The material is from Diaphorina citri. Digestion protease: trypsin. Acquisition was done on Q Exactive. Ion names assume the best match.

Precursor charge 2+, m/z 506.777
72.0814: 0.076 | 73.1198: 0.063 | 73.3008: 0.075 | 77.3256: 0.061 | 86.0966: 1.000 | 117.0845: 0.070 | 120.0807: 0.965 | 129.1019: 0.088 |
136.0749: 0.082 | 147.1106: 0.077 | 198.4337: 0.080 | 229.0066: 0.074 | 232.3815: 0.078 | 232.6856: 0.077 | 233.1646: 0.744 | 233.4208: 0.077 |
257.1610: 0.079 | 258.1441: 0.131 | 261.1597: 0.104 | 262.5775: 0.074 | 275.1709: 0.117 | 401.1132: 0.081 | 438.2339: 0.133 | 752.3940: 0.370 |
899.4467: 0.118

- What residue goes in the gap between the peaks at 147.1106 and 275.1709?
  They sit 128.0603 apart, and that matches glutamine (Q) (residue mass 128.0586).

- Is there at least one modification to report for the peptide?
  No, none.

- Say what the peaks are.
  147.11  y1 +K
275.17  y2 +Q
438.23  y3 +Y
752.39  y7
261.16  b2 +LF
129.10  y1-H2O
257.16  y2-H2O
258.14  y2-NH3
233.16  a2
72.08  immonium V
86.10  immonium L/I
120.08  immonium F
136.07  immonium Y

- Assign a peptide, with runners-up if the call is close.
  LFGGTVYQK, 99%

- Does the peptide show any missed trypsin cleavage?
  Missed cleavages: none.

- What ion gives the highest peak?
  Ion: immonium L/I. m/z: 86.0966. Corresponds to the immonium ion of leucine or isoleucine.

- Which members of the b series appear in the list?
  b2.

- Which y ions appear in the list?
  y1, y2, y3 and y7.